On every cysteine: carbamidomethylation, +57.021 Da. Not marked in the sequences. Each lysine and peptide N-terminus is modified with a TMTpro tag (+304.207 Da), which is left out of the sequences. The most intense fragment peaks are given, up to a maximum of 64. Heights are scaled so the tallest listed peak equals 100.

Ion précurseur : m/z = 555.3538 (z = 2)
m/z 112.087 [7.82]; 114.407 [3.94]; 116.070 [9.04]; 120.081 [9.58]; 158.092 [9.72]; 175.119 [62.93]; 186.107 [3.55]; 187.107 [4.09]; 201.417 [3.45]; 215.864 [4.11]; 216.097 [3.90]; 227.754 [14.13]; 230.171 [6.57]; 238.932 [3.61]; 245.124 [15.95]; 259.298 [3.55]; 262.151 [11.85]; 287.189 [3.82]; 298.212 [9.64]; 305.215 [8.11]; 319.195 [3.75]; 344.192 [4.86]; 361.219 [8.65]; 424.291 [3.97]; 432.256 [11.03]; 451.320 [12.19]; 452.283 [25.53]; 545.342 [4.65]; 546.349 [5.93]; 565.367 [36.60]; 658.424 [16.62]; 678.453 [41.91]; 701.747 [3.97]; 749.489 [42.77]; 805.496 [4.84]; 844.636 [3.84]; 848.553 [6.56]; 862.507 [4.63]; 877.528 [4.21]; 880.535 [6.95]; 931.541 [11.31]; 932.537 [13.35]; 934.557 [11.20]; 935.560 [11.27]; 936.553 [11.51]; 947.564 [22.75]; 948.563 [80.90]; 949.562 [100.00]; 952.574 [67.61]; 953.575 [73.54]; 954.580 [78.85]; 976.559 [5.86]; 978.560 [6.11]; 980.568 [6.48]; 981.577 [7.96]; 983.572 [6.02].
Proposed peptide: FLLAVSR
Estimated probability: 0.80
Other candidates: FILAVSR (0.20)
Leucine and isoleucine cannot be told apart here.
Precursor neutral mass: 1108.693 Da
Peaks accounted for under the best match: 112.09 is imm(R-17), 120.08 is imm(F), 158.09 is y1-17, 175.12 is y1, 245.12 is y2-17, 262.15 is y2, 298.21 is LLA internal, 305.22 is intact tag, 344.19 is y3-17, 361.22 is y3, 424.29 is a1, 432.26 is y4, 452.28 is b1, 545.34 is y5, 546.35 is precursor-18^2, 565.37 is b2, 658.42 is y6, 678.45 is b3, 749.49 is b4, 848.55 is b5

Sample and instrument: This sample is of Homo sapiens origin. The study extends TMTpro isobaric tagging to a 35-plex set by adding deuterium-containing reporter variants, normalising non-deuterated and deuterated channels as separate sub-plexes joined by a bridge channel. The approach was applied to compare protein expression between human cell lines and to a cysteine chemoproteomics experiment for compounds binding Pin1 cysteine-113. Conditions of this sample: material: cells. Proteolysis was carried out with trypsin. MS/MS fragmentation: HCD.